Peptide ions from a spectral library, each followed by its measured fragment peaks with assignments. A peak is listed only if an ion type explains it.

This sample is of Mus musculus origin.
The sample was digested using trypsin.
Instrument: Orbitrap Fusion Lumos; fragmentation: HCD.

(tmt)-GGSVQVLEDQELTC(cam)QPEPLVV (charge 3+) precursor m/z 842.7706
217.155	10	y2
230.170	10	cleaved tag
310.213	13	internal PLV
324.155	8	internal PEP
355.124	6	internal EDQ-H2O
355.161	3	internal QPE
358.161	7	internal LED
373.135	8	internal EDQ
390.145	7	internal TC(cam)Q
403.250	3	a3
413.236	3	b3-H2O
427.291	12	y4
431.245	14	b3
437.240	7	internal PEPL
486.220	5	internal LEDQ
502.179	3	internal EDQE
502.319	8	a4
512.302	2	b4-H2O
530.314	24	b4
536.308	4	internal PEPLV
630.377	8	a5
653.386	3	y6
658.372	100	b5
729.446	13	a6
740.412	3	b6-NH3
757.441	85	b6
870.525	42	b7
971.575	4	a8
999.567	29	b8
1097.577	2	b9-NH3
1114.596	24	b9
1242.654	9	b10
1243.656	9	b10 iso1
1371.693	14	b11
1372.699	16	b11 iso1
Confidence: confident, 99%

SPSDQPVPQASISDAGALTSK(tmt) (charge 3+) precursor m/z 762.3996
157.097	4	a2
169.133	3	internal PV-CO
173.128	7	internal SI-CO
185.092	6	b2
187.071	3	internal DA
187.144	3	internal LT-CO
197.128	3	internal PV
198.123	3	internal QP-CO
201.123	5	internal SI
203.066	4	internal SD
215.139	4	internal LT
226.118	25	internal QP
230.170	25	cleaved tag
244.093	6	internal DQ
274.103	3	internal SDA
297.156	17	internal PQA
298.139	3	internal ISD-H2O
300.119	6	internal PSD
313.114	4	internal SDQ-H2O
316.150	2	internal ISD
325.187	5	internal QPV
331.125	4	internal SDQ
369.140	2	b4-H2O
376.275	51	y1
384.187	9	internal PQAS
387.151	8	b4
422.240	2	internal QPVP
428.177	12	internal PSDQ
463.308	68	y2
497.199	7	b5-H2O
515.209	26	b5
546.345	4	y3-H2O
564.355	100	y3
584.269	4	a6
584.304	3	internal PQASIS
594.252	3	b6-H2O
612.262	9	b6
624.298	5	internal PSDQPV
659.427	5	y4-H2O
677.439	44	y4
683.336	6	a7
693.320	9	b7-H2O
711.330	51	b7
730.465	2	y5-H2O
748.476	10	y5
787.488	4	y6-H2O
805.497	34	y6
876.534	10	y7
936.441	6	b9
937.443	6	b9 iso1
991.561	6	y8
1007.479	7	b10
1060.582	3	y9-H2O
1076.500	14	b11-H2O
1077.502	16	b11-H2O iso1
1078.593	10	y9
1094.513	8	b11
1207.592	3	b12
1278.710	3	y11
Confidence: confident, 99%

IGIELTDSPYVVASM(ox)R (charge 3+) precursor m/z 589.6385
136.076	19	Y immonium
143.118	13	a2
158.092	5	y1-NH3
171.113	14	b2
175.119	12	y1
345.188	21	y3-CH4SO
409.186	20	y3
413.239	17	b4
416.225	56	y4-CH4SO
480.224	44	y4
498.329	7	a5
515.294	100	y5-CH4SO
526.324	7	b5
579.292	41	y5
614.362	57	y6-CH4SO
678.360	24	y6
724.387	8	b7-H2O
742.398	8	b7
777.425	22	y7-CH4SO
811.419	13	b8-H2O
829.429	13	b8
841.424	6	y7
874.477	17	y8-CH4SO
961.509	6	y9-CH4SO
1076.537	13	y10-CH4SO
1089.546	6	b10
Confidence: confident, 99%